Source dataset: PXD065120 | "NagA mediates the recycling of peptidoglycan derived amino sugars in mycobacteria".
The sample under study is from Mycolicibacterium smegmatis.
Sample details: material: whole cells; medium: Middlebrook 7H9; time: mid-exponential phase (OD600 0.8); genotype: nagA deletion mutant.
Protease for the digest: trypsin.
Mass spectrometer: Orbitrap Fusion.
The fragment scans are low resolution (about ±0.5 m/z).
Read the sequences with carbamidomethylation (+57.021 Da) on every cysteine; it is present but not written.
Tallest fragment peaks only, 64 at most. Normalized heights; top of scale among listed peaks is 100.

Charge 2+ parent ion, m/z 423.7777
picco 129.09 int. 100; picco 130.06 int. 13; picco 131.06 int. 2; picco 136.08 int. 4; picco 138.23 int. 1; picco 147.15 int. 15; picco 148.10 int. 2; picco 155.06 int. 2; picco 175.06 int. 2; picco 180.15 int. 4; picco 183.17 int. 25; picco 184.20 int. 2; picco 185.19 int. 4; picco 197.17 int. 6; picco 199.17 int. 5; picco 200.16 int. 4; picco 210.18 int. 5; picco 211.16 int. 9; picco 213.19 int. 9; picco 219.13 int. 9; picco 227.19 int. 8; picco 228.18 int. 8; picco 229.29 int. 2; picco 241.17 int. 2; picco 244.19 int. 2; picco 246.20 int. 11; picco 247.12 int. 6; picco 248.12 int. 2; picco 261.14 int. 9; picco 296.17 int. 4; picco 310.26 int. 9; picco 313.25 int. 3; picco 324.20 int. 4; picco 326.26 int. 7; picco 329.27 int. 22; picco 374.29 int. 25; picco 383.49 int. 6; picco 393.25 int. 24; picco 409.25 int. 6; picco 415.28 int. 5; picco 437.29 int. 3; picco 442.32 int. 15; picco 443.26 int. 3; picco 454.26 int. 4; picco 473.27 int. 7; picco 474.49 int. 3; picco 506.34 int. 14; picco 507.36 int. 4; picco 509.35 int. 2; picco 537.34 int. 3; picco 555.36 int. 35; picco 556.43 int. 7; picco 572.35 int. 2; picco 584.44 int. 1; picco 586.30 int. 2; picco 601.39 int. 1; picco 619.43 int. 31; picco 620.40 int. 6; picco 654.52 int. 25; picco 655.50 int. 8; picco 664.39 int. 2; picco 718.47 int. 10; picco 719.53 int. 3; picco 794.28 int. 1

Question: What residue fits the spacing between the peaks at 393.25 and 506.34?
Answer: The gap amounts to 113.09; the matching residue is leucine or isoleucine (L/I) at residue mass 113.08.

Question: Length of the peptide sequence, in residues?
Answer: 7 amino acid residues.

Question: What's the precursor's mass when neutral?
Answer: The expression (m/z − 1.00728) × 2 evaluates to 845.541 Da.

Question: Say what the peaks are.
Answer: 129.09 y1-H2O; 147.15 y1; 210.18 b2-H2O; 211.16 b2-NH3; 228.18 b2; 246.20 y2; 310.26 y5++; 313.25 a3; 324.20 b3-NH3; 393.25 y3; 437.29 b4-NH3; 454.26 b4; 506.34 y4; 507.36 y4 13C; 619.43 y5; 620.40 y5 13C; 718.47 y6; 719.53 y6 13C

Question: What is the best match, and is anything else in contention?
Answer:
1. KVLIM(+15.99)VK (99%)

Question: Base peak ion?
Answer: That peak, m/z 129.09, is y1-H2O: the last residue (K), charge 1+ after loss of water.

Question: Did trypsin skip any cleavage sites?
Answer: n = 1; after K1.